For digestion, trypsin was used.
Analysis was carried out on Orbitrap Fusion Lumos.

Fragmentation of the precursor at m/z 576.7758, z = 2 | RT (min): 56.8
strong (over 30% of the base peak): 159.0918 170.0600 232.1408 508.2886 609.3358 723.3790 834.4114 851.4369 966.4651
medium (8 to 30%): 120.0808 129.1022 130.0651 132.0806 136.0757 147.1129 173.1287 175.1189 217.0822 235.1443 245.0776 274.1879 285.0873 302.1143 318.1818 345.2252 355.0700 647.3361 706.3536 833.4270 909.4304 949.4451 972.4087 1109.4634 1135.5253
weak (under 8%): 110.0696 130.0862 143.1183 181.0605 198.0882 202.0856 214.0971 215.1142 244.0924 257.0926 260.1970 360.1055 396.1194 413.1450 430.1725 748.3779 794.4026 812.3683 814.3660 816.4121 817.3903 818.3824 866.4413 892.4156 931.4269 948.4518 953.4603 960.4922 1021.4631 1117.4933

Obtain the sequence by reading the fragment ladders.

Since the precursor at m/z 576.7758 has charge 2+, its neutral mass is 1151.537 Da.

The y ions, taken from the C-terminus, build up from water plus a proton (19.018):
y1 175.1189: +156.1011 = R
y2 232.1408: +57.0219 = G
y3 345.2252: +113.0844 = L/I
y4 508.2886: +163.0634 = Y
y5 609.3358: +101.0472 = T
y6 723.3790: +114.0432 = N
y7 851.4369: +128.0579 = Q
y8 966.4651: +115.0282 = D
From: last y ion; to: whole peptide (MH+); difference: 186.08 = W

b ladder as read from the N-terminus, with a proton (1.007) as the base:
b2 302.1143: +301.1070 = perhaps D + W (order unknown)
b3 430.1725: +128.0582 = Q

So the match is WDQNTYIGR, and its mass works out to 1151.536 Da. Caveat: nothing in these steps tells L from I.

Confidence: near certain, 99%
Peak labels: 175.1189 [y_1], 232.1408 [y_2], 345.2252 [y_3], 508.2886 [y_4], 609.3358 [y_5], 723.3790 [y_6], 851.4369 [y_7], 966.4651 [y_8], 302.1143 [b_2], 430.1725 [b_3], 215.1142 [y_2-NH3], 706.3536 [y_6-NH3], 833.4270 [y_7-H2O], 834.4114 [y_7-NH3], 948.4518 [y_8-H2O], 949.4451 [y_8-NH3], 413.1450 [b_3-NH3], 244.0924 [internal DQ], 136.0757 [imm. Y], 159.0918 [imm. W]